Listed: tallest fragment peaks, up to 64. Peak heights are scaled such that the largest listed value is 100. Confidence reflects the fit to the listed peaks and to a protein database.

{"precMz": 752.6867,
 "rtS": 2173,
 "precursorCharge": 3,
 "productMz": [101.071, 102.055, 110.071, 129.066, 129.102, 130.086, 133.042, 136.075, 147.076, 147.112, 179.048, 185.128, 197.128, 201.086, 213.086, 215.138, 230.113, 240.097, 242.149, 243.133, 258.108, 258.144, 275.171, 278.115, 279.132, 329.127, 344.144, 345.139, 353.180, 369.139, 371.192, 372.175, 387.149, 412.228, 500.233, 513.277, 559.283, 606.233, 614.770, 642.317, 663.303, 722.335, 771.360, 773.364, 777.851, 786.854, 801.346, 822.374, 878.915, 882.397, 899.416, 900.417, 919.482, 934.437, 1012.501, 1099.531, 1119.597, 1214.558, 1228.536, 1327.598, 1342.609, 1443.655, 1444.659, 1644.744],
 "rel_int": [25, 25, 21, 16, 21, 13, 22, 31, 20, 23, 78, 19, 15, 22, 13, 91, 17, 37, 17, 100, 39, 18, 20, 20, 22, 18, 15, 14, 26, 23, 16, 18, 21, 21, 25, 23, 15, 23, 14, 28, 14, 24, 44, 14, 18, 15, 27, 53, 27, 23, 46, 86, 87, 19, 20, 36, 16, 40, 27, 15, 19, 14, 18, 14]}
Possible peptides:
1. LEEQLAETQDSLQEETHQK, 0.99
Modified residues: none
Chemical formula: C93H150N26O39
Calculated monoisotopic mass: 2255.0553 Da
Precursor mass error: -7.6 ppm
Precursor neutral mass: 2255.038 Da
Peptide ends: one end was not made by the enzyme
Order not shown by the fragments: L1-E2
Peak annotations:
* 243.133 = b2
* 215.138 = a2
* 822.374 = y14++
* 899.416 = y7
* 771.360 = y6
* 1214.558 = y10
* 258.108 = EQ internal
* 240.097 = EQ-H2O internal
* 1099.531 = y9
* 642.317 = y5
* 878.915 = y15++
* 353.180 = EQL-H2O internal
* 102.055 = imm. E
* 101.071 = imm. Q
* 500.233 = b4
* 722.335 = y12++
* 369.139 = EEQ-H2O internal
* 882.397 = y7-NH3
* 147.112 = y1
* 513.277 = y4
* 201.086 = AE internal
* 412.228 = y3
* 129.102 = y1-H2O
* 110.071 = imm. H
* 387.149 = EEQ internal
* 275.171 = y2
* 1012.501 = y8
* 934.437 = y16-NH3++
* 185.128 = LA internal
* 1342.609 = y11
* 372.175 = b3
* 1444.659 = y12 M+1
* 258.144 = y2-NH3
* 777.851 = y13-H2O++
* 242.149 = QL internal
* 230.113 = TQ internal
* 371.192 = EQL internal
* 786.854 = y13++
* 663.303 = y11-NH3++
* 1443.655 = y12
* 345.139 = TQD internal
* 130.086 = y1-NH3

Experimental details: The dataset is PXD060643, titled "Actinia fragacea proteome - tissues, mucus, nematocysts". The biological material was derived from Actinia fragacea. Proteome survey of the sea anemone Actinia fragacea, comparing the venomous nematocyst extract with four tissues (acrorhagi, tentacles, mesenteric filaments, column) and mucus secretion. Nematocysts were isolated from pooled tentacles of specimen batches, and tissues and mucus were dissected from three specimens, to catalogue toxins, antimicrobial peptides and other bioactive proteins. The sample: extract: SDT buffer protein extract, trypsin digest. Protein cleavage by trypsin. Instrument and fragmentation method: Q Exactive HF, HCD.